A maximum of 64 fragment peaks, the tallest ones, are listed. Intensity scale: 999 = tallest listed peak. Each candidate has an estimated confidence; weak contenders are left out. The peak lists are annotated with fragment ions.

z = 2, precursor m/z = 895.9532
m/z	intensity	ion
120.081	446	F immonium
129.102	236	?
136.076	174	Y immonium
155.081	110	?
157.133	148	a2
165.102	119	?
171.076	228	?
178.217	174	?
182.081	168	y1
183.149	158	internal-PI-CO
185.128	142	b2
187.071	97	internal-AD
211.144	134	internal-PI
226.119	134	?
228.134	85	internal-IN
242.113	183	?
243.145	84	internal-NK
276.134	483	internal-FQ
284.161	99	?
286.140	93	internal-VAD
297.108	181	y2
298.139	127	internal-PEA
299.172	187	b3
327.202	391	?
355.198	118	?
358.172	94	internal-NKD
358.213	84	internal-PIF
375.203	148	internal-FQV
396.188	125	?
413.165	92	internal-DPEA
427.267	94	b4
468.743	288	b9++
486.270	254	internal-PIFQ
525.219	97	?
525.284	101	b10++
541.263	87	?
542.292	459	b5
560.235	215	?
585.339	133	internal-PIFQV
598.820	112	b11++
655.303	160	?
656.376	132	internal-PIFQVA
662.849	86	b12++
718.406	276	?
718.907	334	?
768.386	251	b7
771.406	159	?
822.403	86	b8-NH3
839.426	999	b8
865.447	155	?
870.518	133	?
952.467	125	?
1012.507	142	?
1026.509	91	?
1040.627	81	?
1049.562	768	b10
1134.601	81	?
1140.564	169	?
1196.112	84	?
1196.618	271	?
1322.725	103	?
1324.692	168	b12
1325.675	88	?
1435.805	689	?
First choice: AINKDPEAPIFQVADY, 99%
Modifications: none
Chemical formula: C82H123N19O26
Matched intensity: 56%
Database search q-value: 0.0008
Observed mass: 1789.892 Da

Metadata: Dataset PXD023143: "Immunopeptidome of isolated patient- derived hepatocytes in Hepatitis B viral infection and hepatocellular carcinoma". The material is from Homo sapiens. The sample: extract: HLA-I bound peptides (immunoprecipitation). A protease was not used on the sample before the peptides were measured. Note that the data were acquired on Orbitrap Fusion Lumos with HCD fragmentation.